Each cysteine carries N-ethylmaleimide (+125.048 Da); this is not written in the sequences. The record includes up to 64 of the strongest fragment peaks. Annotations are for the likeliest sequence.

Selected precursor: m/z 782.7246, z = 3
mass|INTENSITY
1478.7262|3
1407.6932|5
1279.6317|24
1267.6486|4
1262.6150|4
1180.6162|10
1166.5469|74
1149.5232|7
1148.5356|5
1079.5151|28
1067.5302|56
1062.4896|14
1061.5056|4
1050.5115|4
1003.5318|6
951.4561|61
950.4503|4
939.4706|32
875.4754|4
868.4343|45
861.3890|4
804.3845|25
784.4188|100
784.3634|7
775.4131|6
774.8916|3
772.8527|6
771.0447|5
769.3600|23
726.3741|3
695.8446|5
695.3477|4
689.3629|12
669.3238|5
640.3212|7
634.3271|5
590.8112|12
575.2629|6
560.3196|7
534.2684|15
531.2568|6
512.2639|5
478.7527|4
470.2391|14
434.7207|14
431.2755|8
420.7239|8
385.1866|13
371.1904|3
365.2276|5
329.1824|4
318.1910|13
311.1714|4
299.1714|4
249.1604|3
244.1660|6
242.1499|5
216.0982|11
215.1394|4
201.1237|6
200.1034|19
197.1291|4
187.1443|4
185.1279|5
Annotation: 200.10 is int. AQ; 201.12 is int. LS; 216.10 is int. SQ; 242.15 is int. QL; 299.17 is int. VAQ; 311.17 is int. QLS-H2O; 318.19 is y2; 329.18 is int. QLS; 365.23 is b3; 385.19 is b6(2+); 431.28 is y3; 434.72 is b7(2+); 470.24 is b8(2+); 512.26 is b4; 531.26 is y8-H2O(2+); 534.27 is b9(2+); 560.32 is y4; 575.26 is y9-NH3(2+); 590.81 is b10(2+); 634.33 is b11(2+); 640.32 is b5; 689.36 is y5; 695.35 is y11-H2O(2+); 695.84 is y11-H2O(2+) iso1; 769.36 is b6; 804.38 is y6; 868.43 is b7; 875.48 is b8-CH4SO; 939.47 is b8; 951.46 is y7; 1003.53 is b9-CH4SO; 1050.51 is b9-NH3; 1061.51 is y8-H2O; 1062.49 is y8-NH3; 1067.53 is b9; 1079.52 is y8; 1148.54 is y9-H2O; 1149.52 is y9-NH3; 1166.55 is y9; 1180.62 is b10; 1262.62 is y10-NH3; 1267.65 is b11; 1279.63 is y10; 1407.69 is y11; 1478.73 is y12
Candidate peptides: {"K[Label:13C(6)15N(2)]EVM[Oxidation]QEVAQLSQFDEELYK[Label:13C(6)15N(2)]": "99%"}
Modifications: a heavy SILAC label on K1, oxidation on M4 and a heavy SILAC label on K19; Elemental formula: C90[13C]12H160N20[15N]4O36S; Theoretical neutral mass: 2345.1432 Da; Precursor mass error: +3.7 ppm; From protein: serine--tRNA ligase (SerRS, Q9VQL1); Location: 232-250; Observed mass: 2345.152 Da; Order not shown by the fragments: K1-V3, Y18-K19

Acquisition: The sample was taken from Drosophila melanogaster. Recorded for this sample: strain: S2R+; material: cells; silac mix: Hakai knockdown (heavy) vs lacZ control knockdown (light), forward. The protease used was trypsin. Note that the data were acquired on Q Exactive Plus with HCD fragmentation.